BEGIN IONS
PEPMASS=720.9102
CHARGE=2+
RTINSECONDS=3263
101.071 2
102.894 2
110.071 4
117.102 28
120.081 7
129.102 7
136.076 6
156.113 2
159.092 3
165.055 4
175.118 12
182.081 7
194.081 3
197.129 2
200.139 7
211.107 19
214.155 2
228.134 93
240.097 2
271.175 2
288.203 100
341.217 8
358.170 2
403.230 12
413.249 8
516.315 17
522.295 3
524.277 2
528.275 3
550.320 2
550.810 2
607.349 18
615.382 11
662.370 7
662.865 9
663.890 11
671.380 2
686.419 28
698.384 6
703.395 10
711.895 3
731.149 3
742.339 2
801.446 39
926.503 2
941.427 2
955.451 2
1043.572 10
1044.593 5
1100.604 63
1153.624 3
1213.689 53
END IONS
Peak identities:
  175.12 y1
  288.20 y2
  403.23 y3
  516.32 y4
  615.38 y5
  686.42 y6
  801.45 y7
  522.30 y8^2+
  1100.60 y9
  550.81 y9^2+
  1213.69 y10
  607.35 y10^2+
  671.38 y11^2+
  228.13 b2
  341.22 b3
  1153.62 b10
  271.18 y2-17
  662.37 y11-18^2+
  662.87 y11-17^2+
  211.11 b2-17
  200.14 a2
  358.17 internal K[GG]D
  413.25 internal LGK[GG]
  528.28 internal LGK[GG]D
  101.07 immonium Q
ID: VQLGK[GG]DAVLDLR
Conf.: high
Alternatives: -
Chemical formula: C62H109N19O20
Theoretical neutral mass: 1439.8096 Da
Bond coverage: 11 of 11
Protein: Tapasin (Tapbp, Q9R233)

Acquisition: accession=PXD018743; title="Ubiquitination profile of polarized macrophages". The biological source of the sample is Mus musculus. The digesting enzyme was trypsin. Instrument and fragmentation method: Q Exactive, HCD.